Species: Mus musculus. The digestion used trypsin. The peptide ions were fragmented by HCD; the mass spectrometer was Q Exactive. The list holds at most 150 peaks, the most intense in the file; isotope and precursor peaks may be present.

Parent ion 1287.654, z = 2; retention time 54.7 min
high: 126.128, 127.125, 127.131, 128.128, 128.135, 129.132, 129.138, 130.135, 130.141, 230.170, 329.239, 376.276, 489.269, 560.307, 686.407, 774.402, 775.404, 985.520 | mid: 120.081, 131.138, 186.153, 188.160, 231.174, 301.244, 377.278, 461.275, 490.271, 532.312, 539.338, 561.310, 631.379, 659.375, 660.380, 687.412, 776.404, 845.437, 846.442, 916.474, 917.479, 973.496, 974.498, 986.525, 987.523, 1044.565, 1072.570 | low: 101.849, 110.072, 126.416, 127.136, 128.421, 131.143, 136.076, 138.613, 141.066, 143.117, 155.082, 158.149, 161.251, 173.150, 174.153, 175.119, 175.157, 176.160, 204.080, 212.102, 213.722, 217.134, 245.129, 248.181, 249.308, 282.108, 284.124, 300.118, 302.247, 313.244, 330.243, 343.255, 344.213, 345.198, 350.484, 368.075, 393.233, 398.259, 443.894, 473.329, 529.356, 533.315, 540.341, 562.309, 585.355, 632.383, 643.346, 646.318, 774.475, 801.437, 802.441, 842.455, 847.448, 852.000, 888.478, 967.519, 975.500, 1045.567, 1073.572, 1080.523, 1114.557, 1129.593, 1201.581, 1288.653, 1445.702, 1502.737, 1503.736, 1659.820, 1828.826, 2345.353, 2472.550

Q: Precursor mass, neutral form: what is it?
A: 2573.293 Da. Working: subtract the proton mass 1.00728 from the m/z, then multiply by 2.

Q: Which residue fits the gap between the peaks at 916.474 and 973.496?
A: The spacing comes out at 57.022. That corresponds to glycine (G), residue mass 57.021.

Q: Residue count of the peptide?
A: It contains 20 residues.

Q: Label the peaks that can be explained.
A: 376.276: y1, 539.338: y2, 686.407: y3, 801.437: y4, 985.520: y6, 1114.557: y7, 1445.702: y10, 1502.737: y11, 329.239: b1, 489.269: b2, 560.307: b3, 659.375: b4, 774.402: b5, 845.437: b6, 916.474: b7, 973.496: b8, 1072.570: b9, 1129.593: b10, 301.244: a1, 461.275: a2, 532.312: a3, 631.379: a4, 888.478: a7, 1044.565: a9, 155.082: int. GP, 217.134: int. PF-CO, 245.129: int. PF, 282.108: int. PSD-H2O, 300.118: int. PSD, 120.081: imm. F, 136.076: imm. Y, 230.170: intact tag, 126.128: reporter ion, 127.125: reporter ion, 127.131: reporter ion, 127.136: reporter ion, 128.128: reporter ion, 128.135: reporter ion, 129.132: reporter ion, 129.138: reporter ion, 130.135: reporter ion, 130.141: reporter ion, 131.138: reporter ion, 131.143: reporter ion, 231.174: intact tag M+1, 302.247: a1 M+1, 330.243: b1 M+1, 377.278: y1 M+1, 490.271: b2 M+1, 533.315: a3 M+1, 540.341: y2 M+1, 561.310: b3 M+1, 562.309: b3 M+2, 632.383: a4 M+1, 660.380: b4 M+1, 687.412: y3 M+1, 775.404: b5 M+1, 776.404: b5 M+2, 802.441: y4 M+1, 846.442: b6 M+1, 847.448: b6 M+2, 917.479: b7 M+1, 974.498: b8 M+1, 975.500: b8 M+2, 986.525: y6 M+1, 987.523: y6 M+2, 1045.567: a9 M+1, 1073.572: b9 M+1

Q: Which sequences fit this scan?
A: [+229.1629]-VC[+57.0215]AVN[+0.9840]AAGVGPFSEPSDFYK[+229.1629]
Reliability: firm

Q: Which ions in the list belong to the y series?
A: y1, y2, y3, y4, y6, y7, y10 and y11.

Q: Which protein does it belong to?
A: Titin (Ttn, A2ASS6), residues 28929 to 28948.